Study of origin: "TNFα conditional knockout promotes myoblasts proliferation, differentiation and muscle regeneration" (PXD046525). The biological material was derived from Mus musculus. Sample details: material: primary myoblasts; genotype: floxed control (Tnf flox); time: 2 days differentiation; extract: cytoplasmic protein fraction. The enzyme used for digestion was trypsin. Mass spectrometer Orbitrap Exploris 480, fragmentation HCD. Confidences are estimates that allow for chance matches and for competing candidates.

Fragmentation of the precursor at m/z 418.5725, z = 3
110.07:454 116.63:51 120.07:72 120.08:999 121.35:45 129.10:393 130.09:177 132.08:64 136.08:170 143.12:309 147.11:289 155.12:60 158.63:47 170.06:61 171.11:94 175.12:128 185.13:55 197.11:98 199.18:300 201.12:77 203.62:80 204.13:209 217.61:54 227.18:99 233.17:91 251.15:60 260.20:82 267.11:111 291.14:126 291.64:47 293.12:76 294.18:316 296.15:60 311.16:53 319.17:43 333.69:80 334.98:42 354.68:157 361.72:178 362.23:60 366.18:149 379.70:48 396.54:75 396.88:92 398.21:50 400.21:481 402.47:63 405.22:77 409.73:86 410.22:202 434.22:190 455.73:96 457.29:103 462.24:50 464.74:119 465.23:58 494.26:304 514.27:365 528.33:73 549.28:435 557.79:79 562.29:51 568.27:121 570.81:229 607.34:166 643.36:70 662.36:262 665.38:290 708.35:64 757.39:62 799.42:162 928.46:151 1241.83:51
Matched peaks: 175.12 y1, 462.24 y3, 549.28 y4, 662.36 y5, 799.42 y6, 400.21 y6(2+), 928.46 y7, 464.74 y7(2+), 514.27 y8(2+), 570.81 y9(2+), 227.18 b2, 455.73 y7-H2O(2+), 199.18 a2, 366.18 internal VEH, 110.07 H immonium
Plausible peptides:
1) IIVEHISTWR (near certain)
Calculated monoisotopic mass: 1252.6928 Da; Precursor error: +2.3 ppm; Matched intensity: 32%; Source protein: COMM domain-containing protein 9 (Commd9, Q8K2Q0); Organism: Mus musculus; Residues whose order the peaks leave open: T8-W9